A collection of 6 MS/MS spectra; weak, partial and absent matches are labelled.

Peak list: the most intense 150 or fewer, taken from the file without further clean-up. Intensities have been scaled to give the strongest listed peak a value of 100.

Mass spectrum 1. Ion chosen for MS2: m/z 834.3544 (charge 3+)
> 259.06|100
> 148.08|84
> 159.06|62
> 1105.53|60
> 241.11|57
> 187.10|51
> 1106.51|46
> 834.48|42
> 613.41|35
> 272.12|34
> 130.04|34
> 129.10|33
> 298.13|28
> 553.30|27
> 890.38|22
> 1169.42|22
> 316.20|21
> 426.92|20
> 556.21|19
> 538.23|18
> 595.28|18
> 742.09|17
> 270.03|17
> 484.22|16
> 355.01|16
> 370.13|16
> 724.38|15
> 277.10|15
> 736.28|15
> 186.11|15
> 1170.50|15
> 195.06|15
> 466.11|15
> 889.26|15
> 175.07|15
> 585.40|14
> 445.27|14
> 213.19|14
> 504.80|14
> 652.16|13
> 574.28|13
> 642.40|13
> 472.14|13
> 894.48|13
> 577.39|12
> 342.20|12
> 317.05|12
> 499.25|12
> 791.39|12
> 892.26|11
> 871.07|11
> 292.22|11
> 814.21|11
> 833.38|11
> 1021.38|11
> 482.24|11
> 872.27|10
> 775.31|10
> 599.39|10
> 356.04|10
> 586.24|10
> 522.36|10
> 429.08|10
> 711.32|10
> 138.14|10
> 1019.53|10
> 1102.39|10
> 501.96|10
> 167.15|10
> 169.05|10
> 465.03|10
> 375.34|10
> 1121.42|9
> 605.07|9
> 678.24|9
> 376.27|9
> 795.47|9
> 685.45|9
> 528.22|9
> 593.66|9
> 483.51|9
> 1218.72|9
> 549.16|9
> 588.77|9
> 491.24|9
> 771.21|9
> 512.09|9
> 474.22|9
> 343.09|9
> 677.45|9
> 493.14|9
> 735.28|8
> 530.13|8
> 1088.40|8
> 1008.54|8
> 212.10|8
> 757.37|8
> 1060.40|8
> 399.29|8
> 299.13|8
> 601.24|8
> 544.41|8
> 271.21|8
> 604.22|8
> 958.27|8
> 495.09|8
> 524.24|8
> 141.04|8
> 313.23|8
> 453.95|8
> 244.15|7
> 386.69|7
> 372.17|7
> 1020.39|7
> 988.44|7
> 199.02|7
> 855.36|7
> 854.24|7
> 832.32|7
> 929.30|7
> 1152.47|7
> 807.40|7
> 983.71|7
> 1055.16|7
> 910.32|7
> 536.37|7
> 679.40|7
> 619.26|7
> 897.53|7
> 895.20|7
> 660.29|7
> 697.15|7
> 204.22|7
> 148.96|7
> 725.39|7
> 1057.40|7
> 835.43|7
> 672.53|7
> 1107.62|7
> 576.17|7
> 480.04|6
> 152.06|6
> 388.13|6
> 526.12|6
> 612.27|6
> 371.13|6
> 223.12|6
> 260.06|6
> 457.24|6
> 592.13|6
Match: no peptide assigned
Observed mass: 2500.041 Da

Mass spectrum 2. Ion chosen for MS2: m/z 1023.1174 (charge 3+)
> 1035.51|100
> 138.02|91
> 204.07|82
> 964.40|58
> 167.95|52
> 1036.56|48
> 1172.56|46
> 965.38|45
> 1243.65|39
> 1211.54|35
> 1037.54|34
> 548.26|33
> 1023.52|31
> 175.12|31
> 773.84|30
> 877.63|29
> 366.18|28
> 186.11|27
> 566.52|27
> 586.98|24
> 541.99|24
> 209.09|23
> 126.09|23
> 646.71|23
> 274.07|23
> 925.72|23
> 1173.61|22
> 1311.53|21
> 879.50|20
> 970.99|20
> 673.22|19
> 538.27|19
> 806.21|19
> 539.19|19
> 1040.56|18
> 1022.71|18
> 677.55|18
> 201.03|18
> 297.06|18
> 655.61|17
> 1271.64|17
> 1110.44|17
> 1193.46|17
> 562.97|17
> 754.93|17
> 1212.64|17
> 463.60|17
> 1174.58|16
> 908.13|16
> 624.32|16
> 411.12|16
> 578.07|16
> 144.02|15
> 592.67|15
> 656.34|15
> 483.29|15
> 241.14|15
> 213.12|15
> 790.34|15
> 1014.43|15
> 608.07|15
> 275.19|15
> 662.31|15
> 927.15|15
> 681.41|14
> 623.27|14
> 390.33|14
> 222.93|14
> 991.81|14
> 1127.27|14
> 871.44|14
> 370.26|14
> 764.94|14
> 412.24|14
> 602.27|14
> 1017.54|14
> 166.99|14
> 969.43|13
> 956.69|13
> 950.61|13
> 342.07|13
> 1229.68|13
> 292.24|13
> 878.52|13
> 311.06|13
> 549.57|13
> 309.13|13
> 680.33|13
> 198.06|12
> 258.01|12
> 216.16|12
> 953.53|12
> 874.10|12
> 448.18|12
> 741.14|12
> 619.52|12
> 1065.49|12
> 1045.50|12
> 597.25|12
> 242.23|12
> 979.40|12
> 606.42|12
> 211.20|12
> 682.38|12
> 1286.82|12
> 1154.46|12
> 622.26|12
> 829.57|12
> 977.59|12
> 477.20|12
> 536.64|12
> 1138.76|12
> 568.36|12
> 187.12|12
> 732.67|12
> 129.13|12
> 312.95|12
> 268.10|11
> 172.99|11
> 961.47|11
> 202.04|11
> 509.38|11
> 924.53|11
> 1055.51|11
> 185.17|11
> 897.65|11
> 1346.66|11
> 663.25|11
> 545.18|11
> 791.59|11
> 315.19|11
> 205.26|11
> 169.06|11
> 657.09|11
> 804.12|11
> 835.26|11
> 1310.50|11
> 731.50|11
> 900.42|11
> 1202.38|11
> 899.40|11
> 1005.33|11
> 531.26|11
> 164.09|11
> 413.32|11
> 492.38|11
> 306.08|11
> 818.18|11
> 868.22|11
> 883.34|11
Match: unassigned
Observed mass: 3066.330 Da

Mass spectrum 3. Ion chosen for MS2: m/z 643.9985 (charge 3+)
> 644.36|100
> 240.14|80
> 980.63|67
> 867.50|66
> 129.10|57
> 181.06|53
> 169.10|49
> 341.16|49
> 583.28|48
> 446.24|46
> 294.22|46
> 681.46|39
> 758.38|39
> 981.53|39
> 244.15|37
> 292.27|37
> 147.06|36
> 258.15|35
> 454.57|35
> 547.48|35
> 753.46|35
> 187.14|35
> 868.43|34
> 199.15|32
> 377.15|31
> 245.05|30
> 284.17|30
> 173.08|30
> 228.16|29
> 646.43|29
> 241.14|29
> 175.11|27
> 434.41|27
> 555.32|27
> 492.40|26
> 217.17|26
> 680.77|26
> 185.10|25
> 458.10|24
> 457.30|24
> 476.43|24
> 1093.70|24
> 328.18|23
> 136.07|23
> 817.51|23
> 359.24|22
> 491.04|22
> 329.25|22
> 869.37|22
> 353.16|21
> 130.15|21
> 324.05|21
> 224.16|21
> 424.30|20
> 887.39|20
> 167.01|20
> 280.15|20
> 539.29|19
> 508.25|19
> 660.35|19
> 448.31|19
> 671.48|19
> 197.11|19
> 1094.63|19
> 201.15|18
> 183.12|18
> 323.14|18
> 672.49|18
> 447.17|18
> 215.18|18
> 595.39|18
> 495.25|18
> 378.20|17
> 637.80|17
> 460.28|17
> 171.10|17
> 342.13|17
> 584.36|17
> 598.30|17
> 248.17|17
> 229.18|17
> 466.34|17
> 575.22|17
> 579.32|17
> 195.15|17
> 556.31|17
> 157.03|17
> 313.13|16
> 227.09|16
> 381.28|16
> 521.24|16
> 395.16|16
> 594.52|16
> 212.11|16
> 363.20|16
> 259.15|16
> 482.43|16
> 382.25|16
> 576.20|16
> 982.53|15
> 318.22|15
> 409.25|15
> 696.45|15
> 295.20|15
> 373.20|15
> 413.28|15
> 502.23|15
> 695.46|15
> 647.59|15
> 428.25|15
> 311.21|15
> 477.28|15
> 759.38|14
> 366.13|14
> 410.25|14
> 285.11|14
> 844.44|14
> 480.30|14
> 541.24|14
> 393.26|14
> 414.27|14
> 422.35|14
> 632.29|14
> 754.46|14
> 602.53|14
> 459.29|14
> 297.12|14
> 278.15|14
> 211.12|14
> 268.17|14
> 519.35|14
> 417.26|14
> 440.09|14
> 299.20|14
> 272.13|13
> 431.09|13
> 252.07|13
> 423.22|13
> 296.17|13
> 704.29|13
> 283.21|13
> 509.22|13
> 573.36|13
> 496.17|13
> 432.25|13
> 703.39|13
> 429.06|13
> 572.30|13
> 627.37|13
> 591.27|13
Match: EQT(ph)LSPTIINGLHSIAR 55%; or EQTLS(ph)PTIINGLHSIAR 45%
Observed mass: 1928.974 Da
Interpreted peaks for the leading candidate: y1 at 175.11 | y2-H2O at 228.16 | b2-H2O at 240.14 | b2 at 258.15 | b3-H3PO4 or y3-H2O at 341.16 | y3 at 359.24 | y4-H2O at 428.25 | y8^2 at 434.41 | y4 at 446.24 | y4 M+1 at 447.17 | y9^2 at 491.04 | b5-H3PO4 at 541.24 | y10^2 at 547.48 | y5 at 583.28 | y5 M+1 at 584.36 | y12^2 at 646.43 | y6 at 696.45 | y7 at 753.46 | y7 M+1 at 754.46 | y8 at 867.50 | y8 M+1 at 868.43 | y9 at 980.63 | y9 M+1 at 981.53 | y10 at 1093.70 | y10 M+1 at 1094.63

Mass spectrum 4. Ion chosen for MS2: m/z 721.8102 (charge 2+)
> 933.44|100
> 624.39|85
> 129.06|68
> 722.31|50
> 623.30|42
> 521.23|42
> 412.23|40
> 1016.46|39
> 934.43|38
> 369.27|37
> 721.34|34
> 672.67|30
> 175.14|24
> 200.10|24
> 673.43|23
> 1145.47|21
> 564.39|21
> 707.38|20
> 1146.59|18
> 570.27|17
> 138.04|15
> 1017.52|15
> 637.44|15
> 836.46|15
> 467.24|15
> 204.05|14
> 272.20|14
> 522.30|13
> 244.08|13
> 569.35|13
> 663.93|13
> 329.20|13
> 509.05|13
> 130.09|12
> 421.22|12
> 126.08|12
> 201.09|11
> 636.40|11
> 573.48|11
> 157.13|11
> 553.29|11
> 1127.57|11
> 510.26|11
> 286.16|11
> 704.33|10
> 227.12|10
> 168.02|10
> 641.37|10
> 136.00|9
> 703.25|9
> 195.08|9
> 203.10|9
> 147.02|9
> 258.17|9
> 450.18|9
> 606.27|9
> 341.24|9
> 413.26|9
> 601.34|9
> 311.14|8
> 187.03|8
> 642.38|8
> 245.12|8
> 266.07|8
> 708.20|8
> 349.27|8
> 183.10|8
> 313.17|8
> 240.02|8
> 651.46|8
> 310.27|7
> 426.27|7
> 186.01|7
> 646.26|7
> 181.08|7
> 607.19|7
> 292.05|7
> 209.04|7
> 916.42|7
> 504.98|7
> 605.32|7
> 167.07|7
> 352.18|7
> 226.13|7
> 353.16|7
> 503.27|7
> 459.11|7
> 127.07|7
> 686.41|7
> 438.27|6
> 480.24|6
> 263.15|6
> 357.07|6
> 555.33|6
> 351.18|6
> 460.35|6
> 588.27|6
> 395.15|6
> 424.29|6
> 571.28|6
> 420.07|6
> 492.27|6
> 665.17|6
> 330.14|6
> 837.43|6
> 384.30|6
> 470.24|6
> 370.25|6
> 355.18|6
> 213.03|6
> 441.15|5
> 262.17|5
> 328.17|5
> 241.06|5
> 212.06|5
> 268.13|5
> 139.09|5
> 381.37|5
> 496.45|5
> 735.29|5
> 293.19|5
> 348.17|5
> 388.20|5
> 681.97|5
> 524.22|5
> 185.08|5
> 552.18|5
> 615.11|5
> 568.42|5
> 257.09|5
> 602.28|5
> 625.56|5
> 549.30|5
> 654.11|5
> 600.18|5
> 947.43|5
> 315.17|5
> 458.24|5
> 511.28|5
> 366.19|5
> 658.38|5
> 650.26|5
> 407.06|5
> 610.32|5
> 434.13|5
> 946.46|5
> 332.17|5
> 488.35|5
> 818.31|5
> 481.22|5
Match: AKET(ph)PEADATSSR 99%
Observed mass: 1441.606 Da
Interpreted peaks: y1-H2O at 157.13 | y1 at 175.14 | b2-NH3 at 183.10 | b2 at 200.10 | y2 at 262.17 | b3-H2O at 311.14 | b3 at 329.20 | y3-NH3 at 332.17 | y3 at 349.27 | b4-H3PO4 at 412.23 | b4-H3PO4 M+1 at 413.26 | y4 at 450.18 | y9^2 at 467.24 | b4-H2O at 492.27 | y5-H2O at 503.27 | y5 at 521.23 | y5 M+1 at 522.30 | y6 at 636.40 | y12-H3PO4^2 at 637.44 | p-H3PO4^2 at 672.67 | y7 at 707.38 | y7 M+1 at 708.20 | y8 at 836.46 | y8 M+1 at 837.43 | y9-NH3 at 916.42 | y9 at 933.44 | y9 M+1 at 934.43 | y10-H3PO4 at 1016.46 | y10-H3PO4 M+1 at 1017.52 | y11-H3PO4 at 1145.47 | y11-H3PO4 M+1 at 1146.59

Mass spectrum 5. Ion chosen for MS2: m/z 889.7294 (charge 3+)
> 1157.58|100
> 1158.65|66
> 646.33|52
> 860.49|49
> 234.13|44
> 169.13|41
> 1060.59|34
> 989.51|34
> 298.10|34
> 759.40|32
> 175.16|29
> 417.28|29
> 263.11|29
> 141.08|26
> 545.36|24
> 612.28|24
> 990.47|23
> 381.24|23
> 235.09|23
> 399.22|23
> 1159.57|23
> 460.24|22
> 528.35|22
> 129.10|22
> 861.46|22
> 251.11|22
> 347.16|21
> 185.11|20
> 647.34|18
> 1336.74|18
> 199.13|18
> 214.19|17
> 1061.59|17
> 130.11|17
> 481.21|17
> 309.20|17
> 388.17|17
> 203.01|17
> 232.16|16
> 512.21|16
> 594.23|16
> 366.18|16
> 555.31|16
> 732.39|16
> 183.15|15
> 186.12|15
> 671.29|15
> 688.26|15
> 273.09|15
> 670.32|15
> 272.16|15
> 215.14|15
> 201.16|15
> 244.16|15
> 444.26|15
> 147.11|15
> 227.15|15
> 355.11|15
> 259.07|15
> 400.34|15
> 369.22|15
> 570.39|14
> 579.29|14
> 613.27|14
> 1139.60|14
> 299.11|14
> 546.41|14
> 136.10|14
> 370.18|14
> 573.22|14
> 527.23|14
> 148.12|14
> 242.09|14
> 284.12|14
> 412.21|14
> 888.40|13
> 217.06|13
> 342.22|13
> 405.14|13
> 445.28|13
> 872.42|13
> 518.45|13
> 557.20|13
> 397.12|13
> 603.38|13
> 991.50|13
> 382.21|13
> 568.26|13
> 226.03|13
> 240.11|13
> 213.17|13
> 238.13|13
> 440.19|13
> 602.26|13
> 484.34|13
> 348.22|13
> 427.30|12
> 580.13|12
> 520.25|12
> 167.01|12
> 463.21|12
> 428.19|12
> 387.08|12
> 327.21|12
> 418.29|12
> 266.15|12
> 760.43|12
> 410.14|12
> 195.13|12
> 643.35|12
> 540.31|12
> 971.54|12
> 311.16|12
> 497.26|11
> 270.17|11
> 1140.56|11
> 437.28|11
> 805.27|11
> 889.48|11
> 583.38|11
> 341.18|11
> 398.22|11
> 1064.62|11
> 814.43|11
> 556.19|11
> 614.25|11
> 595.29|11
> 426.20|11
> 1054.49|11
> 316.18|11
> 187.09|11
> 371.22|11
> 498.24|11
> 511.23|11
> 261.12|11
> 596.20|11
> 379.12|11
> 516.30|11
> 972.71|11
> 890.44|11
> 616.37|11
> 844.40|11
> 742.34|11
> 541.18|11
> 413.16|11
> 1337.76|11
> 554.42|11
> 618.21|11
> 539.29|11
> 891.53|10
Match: DSGQQTAMS(ph)PAAGDLPAETLTQGQGR 98%
Observed mass: 2666.166 Da
Interpreted peaks: y1 at 175.16 | b2-H2O at 185.11 | b2 at 203.01 | y2-H2O at 214.19 | y2 or a3 at 232.16 | b3-H2O at 242.09 | y3-H2O at 342.22 | b4 at 388.17 | y4-H2O at 399.22 | y4 at 417.28 | b5 at 516.30 | y5 at 545.36 | y6 at 646.33 | y6 M+1 at 647.34 | b7-H2O at 670.32 | b7-NH3 at 671.29 | b7 at 688.26 | y7 at 759.40 | y7 M+1 at 760.43 | y8 at 860.49 | y8 M+1 at 861.46 | y9-H2O at 971.54 | y9 at 989.51 | y10 at 1060.59 | y10 M+1 at 1061.59 | y11-H2O at 1139.60 | y11 at 1157.58 | y11 M+1 at 1158.65

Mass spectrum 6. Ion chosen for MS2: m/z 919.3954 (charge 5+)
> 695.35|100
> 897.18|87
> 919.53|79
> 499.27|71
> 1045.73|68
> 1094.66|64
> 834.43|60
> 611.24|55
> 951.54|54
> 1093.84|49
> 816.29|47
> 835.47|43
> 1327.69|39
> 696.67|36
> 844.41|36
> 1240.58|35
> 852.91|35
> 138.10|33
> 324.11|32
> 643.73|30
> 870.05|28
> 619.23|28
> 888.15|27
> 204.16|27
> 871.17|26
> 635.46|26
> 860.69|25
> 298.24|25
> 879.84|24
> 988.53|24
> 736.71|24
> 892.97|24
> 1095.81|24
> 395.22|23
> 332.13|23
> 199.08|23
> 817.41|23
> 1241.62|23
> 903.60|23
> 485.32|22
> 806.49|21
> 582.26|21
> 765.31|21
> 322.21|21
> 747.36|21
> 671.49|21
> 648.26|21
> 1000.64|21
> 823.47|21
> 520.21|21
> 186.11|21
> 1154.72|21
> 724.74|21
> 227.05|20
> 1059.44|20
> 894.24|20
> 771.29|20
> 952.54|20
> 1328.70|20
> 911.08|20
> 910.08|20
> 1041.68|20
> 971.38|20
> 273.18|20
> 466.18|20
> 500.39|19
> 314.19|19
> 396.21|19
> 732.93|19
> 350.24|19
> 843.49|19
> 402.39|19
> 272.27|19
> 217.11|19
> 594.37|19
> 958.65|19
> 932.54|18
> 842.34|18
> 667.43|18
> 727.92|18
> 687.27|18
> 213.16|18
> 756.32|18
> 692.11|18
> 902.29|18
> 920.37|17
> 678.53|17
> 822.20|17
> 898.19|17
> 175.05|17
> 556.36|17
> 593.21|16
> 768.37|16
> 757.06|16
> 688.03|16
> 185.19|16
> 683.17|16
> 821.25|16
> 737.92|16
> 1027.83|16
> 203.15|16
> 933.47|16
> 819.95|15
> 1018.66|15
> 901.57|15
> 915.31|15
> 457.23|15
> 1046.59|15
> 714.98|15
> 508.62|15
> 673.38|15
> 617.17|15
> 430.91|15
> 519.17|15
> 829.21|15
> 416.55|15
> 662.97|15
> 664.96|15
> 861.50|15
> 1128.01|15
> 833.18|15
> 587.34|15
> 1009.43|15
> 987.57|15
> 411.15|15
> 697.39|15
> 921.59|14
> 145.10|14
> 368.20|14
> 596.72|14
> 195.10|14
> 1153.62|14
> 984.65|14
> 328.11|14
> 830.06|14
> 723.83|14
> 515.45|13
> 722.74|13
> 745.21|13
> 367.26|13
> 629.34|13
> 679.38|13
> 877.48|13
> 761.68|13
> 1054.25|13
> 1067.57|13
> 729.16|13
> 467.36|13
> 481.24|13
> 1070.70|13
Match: not identified
Observed mass: 4591.941 Da

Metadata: The material is from Mus musculus. Analysis was carried out on Orbitrap Fusion Lumos. MS2 resolution: low (0.5 m/z tolerance).